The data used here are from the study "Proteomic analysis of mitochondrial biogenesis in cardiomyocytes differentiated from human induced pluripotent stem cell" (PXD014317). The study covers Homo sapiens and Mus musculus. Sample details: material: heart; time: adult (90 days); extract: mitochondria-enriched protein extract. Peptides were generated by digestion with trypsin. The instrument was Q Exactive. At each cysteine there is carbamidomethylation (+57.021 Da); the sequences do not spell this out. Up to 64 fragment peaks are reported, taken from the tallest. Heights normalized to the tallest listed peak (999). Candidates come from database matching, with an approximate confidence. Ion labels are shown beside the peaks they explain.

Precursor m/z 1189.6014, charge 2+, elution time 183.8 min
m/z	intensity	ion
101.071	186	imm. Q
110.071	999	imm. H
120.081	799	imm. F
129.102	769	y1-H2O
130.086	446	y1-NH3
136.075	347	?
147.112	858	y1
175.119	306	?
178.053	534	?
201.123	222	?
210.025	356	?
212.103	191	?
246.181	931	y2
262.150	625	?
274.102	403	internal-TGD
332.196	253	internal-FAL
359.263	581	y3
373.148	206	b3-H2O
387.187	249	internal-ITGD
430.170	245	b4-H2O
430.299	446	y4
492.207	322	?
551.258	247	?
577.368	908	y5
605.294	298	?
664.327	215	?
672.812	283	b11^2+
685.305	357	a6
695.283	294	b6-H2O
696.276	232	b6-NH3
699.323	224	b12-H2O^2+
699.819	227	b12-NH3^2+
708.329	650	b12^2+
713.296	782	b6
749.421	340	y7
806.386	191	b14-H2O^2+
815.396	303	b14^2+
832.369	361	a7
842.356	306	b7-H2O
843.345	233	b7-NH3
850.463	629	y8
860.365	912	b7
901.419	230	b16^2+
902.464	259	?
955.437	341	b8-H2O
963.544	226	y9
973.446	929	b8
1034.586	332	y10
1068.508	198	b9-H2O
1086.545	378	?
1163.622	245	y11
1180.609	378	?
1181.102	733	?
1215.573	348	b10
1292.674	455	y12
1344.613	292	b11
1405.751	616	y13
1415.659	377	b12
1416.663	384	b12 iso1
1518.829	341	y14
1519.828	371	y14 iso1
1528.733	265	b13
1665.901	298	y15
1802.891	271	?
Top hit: EFNGQHFILEEAITGDFALVK
Probability correct: 99%
Competing matches: nothing close
Modifications: none | Formula: C110H164N26O33 | Precursor mass error: -3.0 ppm | Intensity explained: 79% | Backbone bonds with an ion: 14 of 20 | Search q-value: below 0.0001 | Precursor neutral mass: 2377.188 Da | Residues whose order the peaks leave open: E1-H6, G15-D16